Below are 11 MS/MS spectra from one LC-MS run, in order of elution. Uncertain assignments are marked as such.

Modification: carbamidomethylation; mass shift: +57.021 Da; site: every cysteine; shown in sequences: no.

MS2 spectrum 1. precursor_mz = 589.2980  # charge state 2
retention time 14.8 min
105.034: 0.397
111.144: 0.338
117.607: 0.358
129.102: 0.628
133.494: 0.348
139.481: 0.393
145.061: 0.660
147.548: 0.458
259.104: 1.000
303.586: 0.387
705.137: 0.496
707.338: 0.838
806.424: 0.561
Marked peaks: 707.338 is y6; 806.424 is y7 +V; 145.061 is b2 +SG; 259.104 is b3 +N; 129.102 is y1-H2O
Peptide: SGNIVGCTIEK (very likely, 90%)

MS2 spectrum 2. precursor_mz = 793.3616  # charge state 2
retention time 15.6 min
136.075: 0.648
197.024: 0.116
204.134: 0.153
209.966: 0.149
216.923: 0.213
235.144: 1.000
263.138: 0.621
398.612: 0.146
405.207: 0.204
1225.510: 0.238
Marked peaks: 204.134 is y2 +GK; 405.207 is y4 +SN; 263.138 is b2 +VY; 235.144 is a2; 136.075 is immonium Y
Peptide: VYVDSCENTLSNGK (toss-up, 60%) / anything else (toss-up, 40%)

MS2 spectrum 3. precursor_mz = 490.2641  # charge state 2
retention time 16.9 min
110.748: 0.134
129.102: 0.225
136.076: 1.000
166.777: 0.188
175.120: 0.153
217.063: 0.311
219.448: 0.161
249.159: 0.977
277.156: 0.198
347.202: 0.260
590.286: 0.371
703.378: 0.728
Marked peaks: 175.120 is y1 +R; 347.202 is y3 +AT; 590.286 is y5 +NE; 703.378 is y6 +L; 277.156 is b2 +YL; 249.159 is a2; 136.076 is immonium Y
Peptide: YLLNEATR (near certain, 99%)

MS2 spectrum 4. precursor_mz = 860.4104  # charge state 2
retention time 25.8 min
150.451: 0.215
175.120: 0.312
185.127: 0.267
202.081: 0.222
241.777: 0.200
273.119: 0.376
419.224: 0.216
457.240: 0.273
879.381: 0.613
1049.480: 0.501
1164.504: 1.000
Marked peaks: 175.120 is y1 +R; 879.381 is y7; 1049.480 is y9 +GI; 1164.504 is y10 +D; 185.127 is b2 +AL; 457.240 is b5 +SNA; 202.081 is internal-SN; 273.119 is internal-SNA
Peptide: ALSNAVDGICAACEIR (very likely, 90%)

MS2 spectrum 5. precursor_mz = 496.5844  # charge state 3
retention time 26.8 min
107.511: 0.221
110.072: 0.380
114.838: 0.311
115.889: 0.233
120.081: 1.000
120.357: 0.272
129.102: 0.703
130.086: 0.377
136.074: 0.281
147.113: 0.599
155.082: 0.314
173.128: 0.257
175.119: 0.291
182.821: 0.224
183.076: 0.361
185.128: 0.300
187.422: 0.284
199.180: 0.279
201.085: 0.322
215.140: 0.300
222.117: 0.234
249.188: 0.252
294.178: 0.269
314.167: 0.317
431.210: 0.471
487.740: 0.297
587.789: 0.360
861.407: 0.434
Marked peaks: 147.113 is y1 +K; 294.178 is y2 +F; 861.407 is y7; 431.210 is y7^2+; 587.789 is y10^2+ +AEL; 201.085 is b2 +EA; 314.167 is b3 +I; 129.102 is y1-H2O; 130.086 is y1-NH3; 183.076 is b2-H2O; 185.128 is internal-AI; 110.072 is immonium H; 120.081 is immonium F
Peptide: EAIAELHDSDLFK (very likely, 90%)

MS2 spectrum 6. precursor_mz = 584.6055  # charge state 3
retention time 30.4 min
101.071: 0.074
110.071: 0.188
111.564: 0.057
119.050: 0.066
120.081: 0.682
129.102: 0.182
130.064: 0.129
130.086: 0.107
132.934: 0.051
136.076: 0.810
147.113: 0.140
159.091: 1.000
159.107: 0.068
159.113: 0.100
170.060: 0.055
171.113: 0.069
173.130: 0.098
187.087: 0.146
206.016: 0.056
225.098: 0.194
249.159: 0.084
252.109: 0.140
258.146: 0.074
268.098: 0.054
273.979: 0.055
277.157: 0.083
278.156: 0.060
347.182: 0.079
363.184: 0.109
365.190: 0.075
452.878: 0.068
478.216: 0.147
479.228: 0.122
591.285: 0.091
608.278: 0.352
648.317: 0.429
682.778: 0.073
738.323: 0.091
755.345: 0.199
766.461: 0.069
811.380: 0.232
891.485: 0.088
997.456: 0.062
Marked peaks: 147.113 is y1 +K; 363.184 is y3 +SE; 478.216 is y4 +D; 648.317 is y6 +GI; 811.380 is y7 +Y; 997.456 is y8 +W; 252.109 is b2 +HN; 365.190 is b3 +L; 479.228 is b4 +N; 608.278 is b5 +E; 755.345 is b6 +F; 129.102 is y1-H2O; 130.086 is y1-NH3; 258.146 is y2-H2O; 347.182 is b3-H2O; 738.323 is b6-NH3; 171.113 is internal-GI; 110.071 is immonium H; 120.081 is immonium F; 136.076 is immonium Y; 159.091 is immonium W
Peptide: HNLNEFWYGIDSEK (near certain, 99%)

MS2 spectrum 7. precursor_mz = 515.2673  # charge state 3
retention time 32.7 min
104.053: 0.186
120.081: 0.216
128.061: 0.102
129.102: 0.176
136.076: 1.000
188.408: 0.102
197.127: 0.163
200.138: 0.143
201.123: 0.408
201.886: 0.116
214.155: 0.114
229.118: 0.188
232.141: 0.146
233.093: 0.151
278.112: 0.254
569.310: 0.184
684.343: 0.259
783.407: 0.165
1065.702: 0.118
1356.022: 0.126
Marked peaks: 232.141 is y2 +GR; 569.310 is y5 +SLH; 684.343 is y6 +D; 783.407 is y7 +V; 278.112 is b2 +YN; 201.123 is internal-SL; 136.076 is immonium Y
Peptide: YNLEQIVDSLHGR (very likely, 90%)

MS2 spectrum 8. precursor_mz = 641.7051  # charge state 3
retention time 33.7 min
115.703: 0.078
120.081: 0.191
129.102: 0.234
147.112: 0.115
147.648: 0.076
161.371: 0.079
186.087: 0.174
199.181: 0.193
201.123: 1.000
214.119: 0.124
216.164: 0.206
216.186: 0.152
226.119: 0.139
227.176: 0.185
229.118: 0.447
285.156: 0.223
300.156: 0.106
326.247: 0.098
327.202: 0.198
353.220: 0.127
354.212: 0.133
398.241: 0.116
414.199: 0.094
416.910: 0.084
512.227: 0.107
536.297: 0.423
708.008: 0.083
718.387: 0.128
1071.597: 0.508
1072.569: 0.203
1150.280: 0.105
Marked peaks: 147.112 is y1 +K; 718.387 is y6; 1071.597 is y9 +PQK; 536.297 is y9^2+; 229.118 is b2 +DL; 300.156 is b3 +A; 414.199 is b4 +N; 129.102 is y1-H2O; 201.123 is a2; 186.087 is internal-AN; 199.181 is internal-IL-CO; 214.119 is internal-NV; 226.119 is internal-PQ; 227.176 is internal-IL; 285.156 is internal-ANV; 326.247 is internal-VIL; 327.202 is internal-NVI; 354.212 is internal-PQK; 398.241 is internal-LANV
Peptide: DLANVILIPQKPTIMEK (very likely, 90%)

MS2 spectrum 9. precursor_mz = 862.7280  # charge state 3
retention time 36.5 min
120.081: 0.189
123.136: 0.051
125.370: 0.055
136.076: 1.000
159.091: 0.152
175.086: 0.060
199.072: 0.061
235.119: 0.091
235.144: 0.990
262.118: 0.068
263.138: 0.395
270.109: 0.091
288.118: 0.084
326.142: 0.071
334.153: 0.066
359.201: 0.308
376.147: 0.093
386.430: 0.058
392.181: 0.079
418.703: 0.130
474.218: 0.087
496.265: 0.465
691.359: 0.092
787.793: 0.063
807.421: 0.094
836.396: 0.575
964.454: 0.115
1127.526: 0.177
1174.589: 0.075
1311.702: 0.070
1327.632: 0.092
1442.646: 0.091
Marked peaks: 359.201 is y3 +PSR; 496.265 is y4 +H; 836.396 is y7 +PQD; 418.703 is y7^2+; 964.454 is y8 +Q; 1127.526 is y9 +Y; 1327.632 is y11 +SL; 1442.646 is y12 +D; 263.138 is b2 +YV; 392.181 is b3 +E; 474.218 is y8-NH3^2+; 235.144 is a2; 235.119 is internal-HP; 262.118 is internal-NF; 270.109 is internal-ESA-H2O; 288.118 is internal-ESA; 334.153 is internal-FW; 120.081 is immonium F; 136.076 is immonium Y; 159.091 is immonium W
Peptide: YVESAFWNFDSLYQPQDHPSR (very likely, 90%)

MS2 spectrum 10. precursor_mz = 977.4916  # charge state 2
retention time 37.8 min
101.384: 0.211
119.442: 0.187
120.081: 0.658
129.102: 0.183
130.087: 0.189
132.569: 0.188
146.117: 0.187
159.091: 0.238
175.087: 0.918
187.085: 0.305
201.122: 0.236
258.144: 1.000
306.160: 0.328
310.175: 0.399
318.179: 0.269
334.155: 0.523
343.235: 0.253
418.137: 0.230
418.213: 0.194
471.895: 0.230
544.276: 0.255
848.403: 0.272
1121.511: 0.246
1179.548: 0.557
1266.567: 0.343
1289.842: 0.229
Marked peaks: 848.403 is y7; 1179.548 is y10 +PYA; 1266.567 is y11 +S; 201.122 is b2 +SL; 258.144 is b3 +G; 129.102 is y1-H2O; 130.087 is y1-NH3; 318.179 is internal-GLF; 120.081 is immonium F
Peptide: SLGLFGLSPYASQEDIEK (very likely, 90%)

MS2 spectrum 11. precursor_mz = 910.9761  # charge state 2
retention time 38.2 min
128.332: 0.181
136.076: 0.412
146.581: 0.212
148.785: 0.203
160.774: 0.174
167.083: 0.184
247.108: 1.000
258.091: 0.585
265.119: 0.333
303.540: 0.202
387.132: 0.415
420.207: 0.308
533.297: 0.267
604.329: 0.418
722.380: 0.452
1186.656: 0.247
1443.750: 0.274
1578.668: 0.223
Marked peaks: 420.207 is y4; 533.297 is y5 +I; 604.329 is y6 +A; 1186.656 is y11; 1443.750 is y13 +PC; 722.380 is y13^2+; 265.119 is b2 +YT; 247.108 is b2-H2O; 258.091 is internal-PC; 387.132 is internal-PCE; 136.076 is immonium Y
Peptide: YTLPCEINLLAIDASK (very likely, 90%)

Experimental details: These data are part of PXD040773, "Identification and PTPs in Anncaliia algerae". Sample from Anncaliia algerae. Spores germinated 2 h at 20 °C; polar tubes sonicated and purified by centrifugation; proteins extracted (total SDS/DTT, SDS, or sequential SDS then DTT), trypsin digested; nano-LC C18, Q Exactive HF-X, data-dependent acquisition, Mascot search. Conditions of this sample: material: purified polar tubes from germinated spores; extract: sequential extract: 2.5% SDS, then 2.5% SDS with 100 mM DTT. Cleaved with trypsin. Fragmentation method: HCD.